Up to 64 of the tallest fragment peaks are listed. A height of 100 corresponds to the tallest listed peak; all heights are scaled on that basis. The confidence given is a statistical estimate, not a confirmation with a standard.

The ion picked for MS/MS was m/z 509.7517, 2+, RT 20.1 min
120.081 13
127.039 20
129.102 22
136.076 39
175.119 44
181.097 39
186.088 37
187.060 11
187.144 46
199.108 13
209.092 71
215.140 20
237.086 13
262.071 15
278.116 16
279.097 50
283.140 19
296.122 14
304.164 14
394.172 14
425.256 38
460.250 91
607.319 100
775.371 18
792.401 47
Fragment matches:
607.319  y5+
460.250  y4+
209.092  b2-H2O+
792.401  y7+
175.119  y1+
186.088  int. GQ
283.140  int. PGQ
775.371  y7-NH3+
304.164  y2+
394.172  b4-H2O+
120.081  immonium F
199.108  a2+
Interpretation: EPGQFGVER
Assignment confidence: near certain, 99%
PTMs: none; Formula: C44H67N13O15; Theoretical neutral mass: 1017.4880 Da; Source protein: Probable beta-glucosidase btgE (btgE, Q4WC60); Residues whose order the peaks leave open: E1-P2, G3-Q4, G6-V7

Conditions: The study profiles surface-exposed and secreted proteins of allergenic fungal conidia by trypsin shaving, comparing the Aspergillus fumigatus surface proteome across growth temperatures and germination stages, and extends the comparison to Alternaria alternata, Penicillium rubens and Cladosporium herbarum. Experimental condition: material: resting conidia. Proteins were subjected to digestion with trypsin. Measured on Q Exactive.